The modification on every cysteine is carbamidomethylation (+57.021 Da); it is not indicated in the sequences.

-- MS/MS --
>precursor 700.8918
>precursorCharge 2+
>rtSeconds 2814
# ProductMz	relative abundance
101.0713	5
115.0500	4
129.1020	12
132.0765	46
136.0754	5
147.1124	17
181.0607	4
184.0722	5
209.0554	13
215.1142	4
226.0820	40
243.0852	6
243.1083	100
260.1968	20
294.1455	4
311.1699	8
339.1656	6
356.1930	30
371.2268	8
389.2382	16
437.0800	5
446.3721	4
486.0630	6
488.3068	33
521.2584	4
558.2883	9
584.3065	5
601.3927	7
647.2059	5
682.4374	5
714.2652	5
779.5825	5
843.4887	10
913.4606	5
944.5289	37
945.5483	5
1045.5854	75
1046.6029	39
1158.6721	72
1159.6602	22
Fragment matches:
147.1124	y1
260.1968	y2
389.2382	y3
488.3068	y4
601.3927	y5
843.4887	y7
944.5289	y8
1045.5854	y9
1158.6721	y10
243.1083	b2
356.1930	b3
558.2883	b5
913.4606	b8
129.1020	y1-H2O
371.2268	y3-H2O
226.0820	b2-NH3
339.1656	b3-NH3
215.1142	a2
101.0713	imm. Q
Proposed sequence: NQLTTNQIVELK
Estimated confidence: 99%
Runners-up: nothing close
Monoisotopic mass: 1399.7671 Da
Mass error: +1.4 ppm
Cleavages seen: 9 of 11
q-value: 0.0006
Species: Paramecium tetraurelia
Observed mass: 1399.769 Da

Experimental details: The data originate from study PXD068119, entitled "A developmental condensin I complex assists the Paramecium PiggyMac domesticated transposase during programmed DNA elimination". Sample species: Paramecium tetraurelia. Protease used: trypsin. Run on timsTOF Pro 2.